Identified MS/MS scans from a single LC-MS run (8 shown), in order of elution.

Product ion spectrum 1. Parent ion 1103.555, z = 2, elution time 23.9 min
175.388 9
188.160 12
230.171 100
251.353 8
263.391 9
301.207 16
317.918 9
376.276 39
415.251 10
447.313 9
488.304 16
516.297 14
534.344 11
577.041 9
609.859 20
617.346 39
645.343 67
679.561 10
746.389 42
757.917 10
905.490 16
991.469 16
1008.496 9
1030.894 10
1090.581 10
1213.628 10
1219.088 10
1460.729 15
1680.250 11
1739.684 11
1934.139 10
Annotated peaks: y1 +K[TMT6plex] 376.28 | y2 +A 447.31 | y3 +S 534.34 | y8 905.49 | y14 1460.73 | b1 +[TMT6plex]-A 301.21 | b3 +GG 415.25 | b4 +T 516.30 | b5 +E 645.34 | b6 +T 746.39 | a4 488.30 | a5 617.35 | intact tag 230.17
Peptide candidates:
1) [TMT6plex]-AGGTETPSANGEAGGGESAK[TMT6plex]	0.90
Measured neutral mass: 2205.095 Da

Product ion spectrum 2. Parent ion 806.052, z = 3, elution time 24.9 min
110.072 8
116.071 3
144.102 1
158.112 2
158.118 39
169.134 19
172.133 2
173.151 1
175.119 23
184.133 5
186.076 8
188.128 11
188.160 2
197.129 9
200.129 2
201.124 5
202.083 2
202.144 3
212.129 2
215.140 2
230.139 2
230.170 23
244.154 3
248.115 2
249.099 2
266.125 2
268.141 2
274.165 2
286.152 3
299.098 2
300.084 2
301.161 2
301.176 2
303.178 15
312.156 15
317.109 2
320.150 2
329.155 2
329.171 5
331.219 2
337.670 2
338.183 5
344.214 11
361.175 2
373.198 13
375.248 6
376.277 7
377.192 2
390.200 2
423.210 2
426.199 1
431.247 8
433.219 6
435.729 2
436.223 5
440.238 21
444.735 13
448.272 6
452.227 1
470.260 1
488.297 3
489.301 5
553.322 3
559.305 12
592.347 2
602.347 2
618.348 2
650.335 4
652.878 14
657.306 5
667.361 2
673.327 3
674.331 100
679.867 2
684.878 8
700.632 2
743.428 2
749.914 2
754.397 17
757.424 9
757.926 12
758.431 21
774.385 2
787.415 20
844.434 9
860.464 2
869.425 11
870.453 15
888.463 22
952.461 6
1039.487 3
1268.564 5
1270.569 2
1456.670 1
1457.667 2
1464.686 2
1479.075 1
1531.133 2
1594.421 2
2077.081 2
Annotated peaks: y1 +R 175.12 | y2 +Q 303.18 | y3 +H 440.24 | y4 +I 553.32 | y5 +N 667.36 | y6 +S 754.40 | y7 +D 869.43 | b1 +[TMT6plex]-N 344.21 | b2 +S 431.25 | b3 +Q 559.31 | b4 +D 674.33 | b5 +I 787.42 | b6 +T 888.46 | y2-NH3 286.15 | y3-NH3 423.21 | y5-NH3 650.34 | y8-CH4SO 952.46 | y9-CH4SO 1039.49 | y11-CH4SO 1268.56 | y13-CH4SO 1464.69 | b4-NH3 657.31 | b6-H2O 870.45 | a6 860.46 | int(PV-CO) 169.13 | int(PV) 197.13 | int(NS) 202.08 | int(IT) 215.14 | int(HQ) 266.13 | int(DNS-H2O) 299.10 | int(PVD) 312.16 | int(DNS) 317.11 | int(PVDN) 426.20 | int(SNIH) 452.23 | imm. H 110.07 | intact tag 230.17
Peptide candidates:
1) [TMT6plex]-NSQDITPVDNSM[Oxidation]DSNIHQR	0.99
Measured neutral mass: 2415.134 Da

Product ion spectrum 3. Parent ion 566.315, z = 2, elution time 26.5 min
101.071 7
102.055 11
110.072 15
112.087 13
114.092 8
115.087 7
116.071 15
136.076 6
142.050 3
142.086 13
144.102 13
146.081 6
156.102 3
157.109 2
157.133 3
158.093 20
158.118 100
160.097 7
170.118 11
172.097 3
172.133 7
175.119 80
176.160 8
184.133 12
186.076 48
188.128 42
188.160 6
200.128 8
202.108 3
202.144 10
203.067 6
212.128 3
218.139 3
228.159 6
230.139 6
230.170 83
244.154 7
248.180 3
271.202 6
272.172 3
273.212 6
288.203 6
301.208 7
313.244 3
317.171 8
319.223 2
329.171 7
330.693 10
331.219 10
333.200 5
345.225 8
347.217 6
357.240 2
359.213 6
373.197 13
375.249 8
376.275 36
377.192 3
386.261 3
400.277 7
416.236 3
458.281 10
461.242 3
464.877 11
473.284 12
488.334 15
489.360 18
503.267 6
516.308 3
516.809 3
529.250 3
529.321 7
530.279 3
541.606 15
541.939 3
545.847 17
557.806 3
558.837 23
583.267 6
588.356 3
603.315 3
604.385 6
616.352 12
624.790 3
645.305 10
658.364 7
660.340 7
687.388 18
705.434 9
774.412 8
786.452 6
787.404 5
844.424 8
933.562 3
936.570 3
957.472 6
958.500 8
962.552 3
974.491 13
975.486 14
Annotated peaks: y1 +R 175.12 | y2 +L 288.20 | y3 +G 345.23 | y5 +EE 603.32 | b1 +[TMT6plex]-A 301.21 | b2 +V 400.28 | b3 +E 529.32 | b4 +E 658.36 | b5 +E 787.40 | b6 +G 844.42 | y1-H2O 157.11 | y1-NH3 158.09 | a1 273.21 | precursor-NH3++ 557.81 | imm. E 102.06 | imm. R-NH3 112.09 | intact tag 230.17
Peptide candidates:
1) [TMT6plex]-AVEEEGLR	0.98
Measured neutral mass: 1130.615 Da

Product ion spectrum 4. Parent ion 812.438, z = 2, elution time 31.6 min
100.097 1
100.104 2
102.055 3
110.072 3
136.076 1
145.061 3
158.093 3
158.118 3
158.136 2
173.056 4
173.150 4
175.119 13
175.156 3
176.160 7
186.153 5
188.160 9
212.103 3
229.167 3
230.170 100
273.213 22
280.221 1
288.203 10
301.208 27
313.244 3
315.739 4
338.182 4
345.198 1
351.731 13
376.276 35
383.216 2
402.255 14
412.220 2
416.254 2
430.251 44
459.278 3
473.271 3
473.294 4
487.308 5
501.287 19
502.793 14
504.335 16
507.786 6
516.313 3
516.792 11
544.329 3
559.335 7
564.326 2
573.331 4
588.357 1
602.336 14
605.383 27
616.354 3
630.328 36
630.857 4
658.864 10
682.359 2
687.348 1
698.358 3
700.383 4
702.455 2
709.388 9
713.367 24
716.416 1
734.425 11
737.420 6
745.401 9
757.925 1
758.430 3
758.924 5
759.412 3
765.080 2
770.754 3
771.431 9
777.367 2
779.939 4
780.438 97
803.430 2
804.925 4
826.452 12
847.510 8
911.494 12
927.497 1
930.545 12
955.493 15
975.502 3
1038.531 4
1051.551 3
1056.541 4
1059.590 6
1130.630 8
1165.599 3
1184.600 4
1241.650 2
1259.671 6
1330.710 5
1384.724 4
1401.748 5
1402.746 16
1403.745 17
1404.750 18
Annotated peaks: y1 +K[TMT6plex] 376.28 | y2 +Q 504.34 | y3 +T 605.38 | y4 +E 734.43 | y5 +L 847.51 | b1 +[TMT6plex]-A 301.21 | b2 +E 430.25 | b3 +A 501.29 | b4 +E 630.33 | b5 +M[Oxidation] 777.37 | y2-NH3 487.31 | y3-NH3 588.36 | y4-H2O 716.42 | y6-CH4SO 930.55 | y7-CH4SO 1059.59 | y8-CH4SO 1130.63 | y9-CH4SO 1259.67 | b5-CH4SO 713.37 | b6-CH4SO 826.45 | b7-CH4SO 955.49 | b8-CH4SO 1056.54 | b9-CH4SO 1184.60 | a1 273.21 | a2 402.26 | a3 473.29 | a4 602.34 | precursor-CH4SO++ 780.44 | precursor-H2O++ 803.43 | imm. E 102.06 | intact tag 230.17
Peptide candidates:
1) [TMT6plex]-AEAEM[Oxidation]LETQK[TMT6plex]	0.99
Measured neutral mass: 1622.861 Da

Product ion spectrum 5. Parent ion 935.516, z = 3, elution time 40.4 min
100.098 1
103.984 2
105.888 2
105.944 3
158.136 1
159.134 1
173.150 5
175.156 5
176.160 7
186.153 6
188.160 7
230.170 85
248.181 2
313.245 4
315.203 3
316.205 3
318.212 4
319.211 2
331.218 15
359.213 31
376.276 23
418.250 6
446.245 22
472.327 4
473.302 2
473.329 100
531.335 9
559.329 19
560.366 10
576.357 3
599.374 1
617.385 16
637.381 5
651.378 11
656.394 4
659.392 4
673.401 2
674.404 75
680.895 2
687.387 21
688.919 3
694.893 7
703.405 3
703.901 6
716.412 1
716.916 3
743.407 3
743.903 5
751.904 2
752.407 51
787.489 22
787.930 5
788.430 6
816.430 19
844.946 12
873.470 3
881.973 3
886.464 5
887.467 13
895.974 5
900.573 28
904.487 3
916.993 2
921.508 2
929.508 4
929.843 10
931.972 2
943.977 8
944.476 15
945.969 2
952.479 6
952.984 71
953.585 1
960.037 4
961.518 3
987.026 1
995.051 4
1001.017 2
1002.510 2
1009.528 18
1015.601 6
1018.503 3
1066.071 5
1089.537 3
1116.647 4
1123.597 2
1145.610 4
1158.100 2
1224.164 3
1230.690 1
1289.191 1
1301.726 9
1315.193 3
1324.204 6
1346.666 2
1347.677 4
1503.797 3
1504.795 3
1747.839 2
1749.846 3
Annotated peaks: y1 +K[TMT6plex] 376.28 | y2 +P 473.33 | y3 +S 560.37 | y4 +G 617.39 | y5 +G 674.40 | y6 +I 787.49 | y7 +L 900.57 | y8 +D 1015.60 | y9 +T 1116.65 | y10 +N 1230.69 | y16++ 995.05 | y18++ +QE 1123.60 | b1 +[TMT6plex]-E 359.21 | b2 +S 446.25 | b3 +L 559.33 | b4 +Q 687.39 | b5 +E 816.43 | b6 +A 887.47 | b8++ +GK[TMT6plex] 651.38 | b9++ +S 694.89 | b10 +D 1503.80 | b10++ 752.41 | b11++ +A 787.93 | b12++ +N 844.95 | b14++ +TD 952.98 | b15++ +L 1009.53 | b16++ +I 1066.07 | y4-H2O 599.37 | y5-H2O 656.39 | b10-H2O++ 743.41 | b13-H2O++ 886.46 | b14-H2O++ 943.98 | b15-NH3++ 1001.02 | b19-NH3++ 1158.10 | a1 331.22 | a2 418.25 | a3 531.34 | a4 659.39 | precursor-H2O+++ 929.51 | precursor-NH3+++ 929.84 | intact tag 230.17 | b10-H2O++ iso1 743.90 | b11++ iso1 788.43 | b14-H2O++ iso1 944.48 | b10 iso1 1504.80
Peptide candidates:
1) [TMT6plex]-ESLQEAGK[TMT6plex]SDANTDLIGGSPK[TMT6plex]	0.99
Measured neutral mass: 2803.526 Da

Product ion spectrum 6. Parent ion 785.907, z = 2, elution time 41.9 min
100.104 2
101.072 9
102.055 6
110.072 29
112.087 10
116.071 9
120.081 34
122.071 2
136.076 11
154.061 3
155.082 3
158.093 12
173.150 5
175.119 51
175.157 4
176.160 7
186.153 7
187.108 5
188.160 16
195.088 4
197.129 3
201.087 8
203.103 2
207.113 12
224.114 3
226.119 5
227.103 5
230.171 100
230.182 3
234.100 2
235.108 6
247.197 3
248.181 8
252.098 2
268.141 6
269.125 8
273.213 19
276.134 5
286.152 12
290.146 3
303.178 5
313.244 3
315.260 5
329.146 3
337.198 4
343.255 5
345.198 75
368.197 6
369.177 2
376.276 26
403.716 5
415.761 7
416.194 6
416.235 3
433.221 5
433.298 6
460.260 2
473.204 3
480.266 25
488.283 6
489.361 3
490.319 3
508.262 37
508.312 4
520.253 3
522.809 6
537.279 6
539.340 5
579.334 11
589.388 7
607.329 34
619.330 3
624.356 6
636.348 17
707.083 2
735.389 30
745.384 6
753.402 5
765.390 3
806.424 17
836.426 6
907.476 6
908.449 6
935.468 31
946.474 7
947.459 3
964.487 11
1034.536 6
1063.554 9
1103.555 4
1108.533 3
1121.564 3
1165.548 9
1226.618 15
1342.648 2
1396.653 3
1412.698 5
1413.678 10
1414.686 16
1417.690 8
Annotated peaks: y1 +R 175.12 | y2 +Q 303.18 | y4 +SF 537.28 | y5 +V 636.35 | y6 +E 765.39 | y7 +A 836.43 | y8 +Q 964.49 | y9 +V 1063.55 | y10 +Y 1226.62 | b1 +[TMT6plex]-D 345.20 | b2 +Y 508.26 | b3 +V 607.33 | b4 +Q 735.39 | b5 +A 806.42 | b6 +E 935.47 | b7 +V 1034.54 | b8 +S 1121.56 | y1-NH3 158.09 | y2-NH3 286.15 | y3-NH3 433.22 | y4-NH3 520.25 | y8-H2O 946.47 | y8-NH3 947.46 | b8-H2O 1103.56 | a2 480.27 | a3 579.33 | a6 907.48 | int(VS) 187.11 | int(AE) 201.09 | int(SF-CO) 207.11 | int(SF) 235.11 | int(FQ) 276.13 | int(QAE) 329.15 | imm. Q 101.07 | imm. E 102.06 | imm. R-NH3 112.09 | imm. F 120.08 | imm. Y 136.08 | intact tag 230.17
Peptide candidates:
1) [TMT6plex]-DYVQAEVSFQR	0.99
Measured neutral mass: 1569.799 Da

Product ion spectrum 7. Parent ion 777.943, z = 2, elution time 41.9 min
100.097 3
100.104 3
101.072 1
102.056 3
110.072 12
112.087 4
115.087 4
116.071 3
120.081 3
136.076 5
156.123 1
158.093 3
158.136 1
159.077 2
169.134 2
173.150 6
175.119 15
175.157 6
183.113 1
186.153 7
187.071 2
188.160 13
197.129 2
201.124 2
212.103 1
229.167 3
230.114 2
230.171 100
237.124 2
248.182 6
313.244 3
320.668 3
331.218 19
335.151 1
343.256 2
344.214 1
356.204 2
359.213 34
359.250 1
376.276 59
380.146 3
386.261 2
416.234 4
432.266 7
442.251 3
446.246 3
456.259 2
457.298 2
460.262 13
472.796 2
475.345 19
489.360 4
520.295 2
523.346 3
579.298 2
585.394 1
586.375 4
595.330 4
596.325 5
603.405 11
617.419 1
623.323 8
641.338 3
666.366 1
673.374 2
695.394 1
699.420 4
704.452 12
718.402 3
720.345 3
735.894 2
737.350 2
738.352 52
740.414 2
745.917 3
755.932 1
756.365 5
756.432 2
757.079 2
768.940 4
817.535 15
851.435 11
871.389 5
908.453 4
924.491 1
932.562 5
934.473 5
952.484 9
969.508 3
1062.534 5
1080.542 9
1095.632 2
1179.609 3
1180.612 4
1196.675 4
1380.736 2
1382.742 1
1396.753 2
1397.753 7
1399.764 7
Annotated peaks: y1 +K[TMT6plex] 376.28 | y2 +V 475.35 | y3 +Q 603.41 | y4 +T 704.45 | y5 +L 817.54 | y6 +D 932.56 | y7 +Y 1095.63 | y8 +T 1196.68 | b1 +[TMT6plex]-E 359.21 | b2 +T 460.26 | b3 +Y 623.32 | b4 +D 738.35 | b5 +L 851.44 | b6 +T 952.48 | b7 +Q 1080.54 | b8 +V 1179.61 | y1-NH3 359.25 | y3-H2O 585.39 | y3-NH3 586.38 | y4-NH3++ 344.21 | b2-H2O 442.25 | b4-H2O 720.35 | b6-H2O 934.47 | b7-H2O 1062.53 | a1 331.22 | a2 432.27 | a3 595.33 | a6 924.49 | precursor-H2O++ 768.94 | int(TQ-H2O) 212.10 | int(TQ) 230.11 | int(TYD) 380.15 | imm. Q 101.07 | imm. E 102.06 | imm. Y 136.08 | intact tag 230.17 | b8 iso1 1180.61
Peptide candidates:
1) [TMT6plex]-ETYDLTQVK[TMT6plex]	0.99
Measured neutral mass: 1553.871 Da

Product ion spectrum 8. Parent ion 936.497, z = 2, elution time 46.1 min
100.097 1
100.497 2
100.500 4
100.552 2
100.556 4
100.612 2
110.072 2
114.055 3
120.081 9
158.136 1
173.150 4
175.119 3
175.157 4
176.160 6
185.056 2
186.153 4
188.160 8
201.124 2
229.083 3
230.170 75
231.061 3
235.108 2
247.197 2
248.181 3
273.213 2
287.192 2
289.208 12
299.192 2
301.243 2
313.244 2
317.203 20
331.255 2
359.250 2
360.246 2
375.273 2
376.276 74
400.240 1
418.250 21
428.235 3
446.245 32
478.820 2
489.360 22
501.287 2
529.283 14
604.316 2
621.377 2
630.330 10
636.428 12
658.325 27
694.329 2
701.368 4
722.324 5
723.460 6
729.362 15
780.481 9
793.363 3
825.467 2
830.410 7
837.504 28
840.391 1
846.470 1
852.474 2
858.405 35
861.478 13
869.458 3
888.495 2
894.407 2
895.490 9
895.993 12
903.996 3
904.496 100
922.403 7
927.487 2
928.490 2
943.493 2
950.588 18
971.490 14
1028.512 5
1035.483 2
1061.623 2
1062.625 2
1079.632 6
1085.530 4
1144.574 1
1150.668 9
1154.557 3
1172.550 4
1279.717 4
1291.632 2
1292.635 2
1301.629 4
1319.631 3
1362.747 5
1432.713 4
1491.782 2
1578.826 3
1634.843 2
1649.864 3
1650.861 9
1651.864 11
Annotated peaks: y1 +K[TMT6plex] 376.28 | y2 +I 489.36 | y3 +F 636.43 | y4 +S 723.46 | y5 +G 780.48 | y6 +G 837.50 | y7 +L 950.59 | y8 +E 1079.63 | y9 +A 1150.67 | y10 +E 1279.72 | b1 +[TMT6plex]-S 317.20 | b2 +E 446.25 | b4 +M[Oxidation]E 722.32 | b5 +A 793.36 | b6 +E 922.40 | b7 +L 1035.48 | y1-NH3 359.25 | y8-H2O 1061.62 | y11-CH4SO 1362.75 | y12-CH4SO 1491.78 | b2-H2O 428.24 | b3-CH4SO 529.28 | b4-CH4SO 658.33 | b5-CH4SO 729.36 | b6-CH4SO 858.41 | b7-CH4SO 971.49 | b8-CH4SO 1028.51 | b9-CH4SO 1085.53 | b11-CH4SO 1319.63 | b12-CH4SO 1432.71 | a1 289.21 | a2 418.25 | a4 694.33 | a6 894.41 | precursor-CH4SO++ 904.50 | precursor-H2O++ 927.49 | imm. F 120.08 | intact tag 230.17 | y8-H2O iso1 1062.63
Peptide candidates:
1) [TMT6plex]-SEM[Oxidation]EAELGGSFIK[TMT6plex]	0.99
Measured neutral mass: 1870.979 Da

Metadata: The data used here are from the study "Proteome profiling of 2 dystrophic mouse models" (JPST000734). Species of origin: Mus musculus. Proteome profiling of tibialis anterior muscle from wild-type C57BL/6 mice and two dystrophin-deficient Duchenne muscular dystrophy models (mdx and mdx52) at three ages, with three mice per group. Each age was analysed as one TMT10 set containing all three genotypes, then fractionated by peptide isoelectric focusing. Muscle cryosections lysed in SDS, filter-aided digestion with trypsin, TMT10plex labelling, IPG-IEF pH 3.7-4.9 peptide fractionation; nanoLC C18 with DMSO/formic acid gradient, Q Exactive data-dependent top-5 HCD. Experimental condition: strain: C57BL/6 background; material: tibialis anterior muscle; health: mixed: healthy and Duchenne muscular dystrophy models; time: 16 weeks of age; multiplexed genotypes: wild type, mdx, mdx52 (3 mice each); fraction: IEF fraction 33. The peptides result from digestion with trypsin. Fragment spectra were generated by HCD and measured on Q Exactive.